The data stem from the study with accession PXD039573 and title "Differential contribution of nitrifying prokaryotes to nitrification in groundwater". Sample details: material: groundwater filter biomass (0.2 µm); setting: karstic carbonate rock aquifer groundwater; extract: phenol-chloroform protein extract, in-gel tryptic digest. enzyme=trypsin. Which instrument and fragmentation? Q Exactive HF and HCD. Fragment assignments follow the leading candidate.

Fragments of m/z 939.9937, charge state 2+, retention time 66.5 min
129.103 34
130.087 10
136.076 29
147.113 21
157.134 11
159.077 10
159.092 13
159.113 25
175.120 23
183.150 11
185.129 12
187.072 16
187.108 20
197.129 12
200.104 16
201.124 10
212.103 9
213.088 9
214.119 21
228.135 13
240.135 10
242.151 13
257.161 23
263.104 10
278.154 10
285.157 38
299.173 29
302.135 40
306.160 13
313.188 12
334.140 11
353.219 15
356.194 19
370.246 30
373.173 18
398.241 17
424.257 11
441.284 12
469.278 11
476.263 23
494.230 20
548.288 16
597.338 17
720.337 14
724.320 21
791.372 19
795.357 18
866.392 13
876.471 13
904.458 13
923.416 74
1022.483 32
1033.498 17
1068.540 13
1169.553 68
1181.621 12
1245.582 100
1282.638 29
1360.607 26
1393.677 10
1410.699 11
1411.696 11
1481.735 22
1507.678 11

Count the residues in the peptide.
Number of residues: 19.

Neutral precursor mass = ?
M = (m/z − 1.00728) × 2 = 1877.973 Da.

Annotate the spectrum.
ion	m/z
y1-H2O	129.103
y1-NH3	130.087
y1	147.113
a2	157.134
b2	185.129
internal GAA	200.104
internal GGV	214.119
internal GVA	228.135
b3	242.151
y2	278.154
internal AGGV	285.157
b4	299.173
internal ATE	302.135
internal AQI	313.188
internal GVAQ	356.194
a5	370.246
internal AATE	373.173
b5	398.241
a6	441.284
b6	469.278
y4	494.230
b7	597.338
y6	724.320
y7	795.357
y8	866.392
y9	923.416
y10	1022.483
y11	1169.553
y12	1282.638
y13-NH3	1393.677
y13	1410.699
y13+i	1411.696
y14	1481.735

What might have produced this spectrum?
LAGGVAQIFVGAATESEMK
Confidence: very strong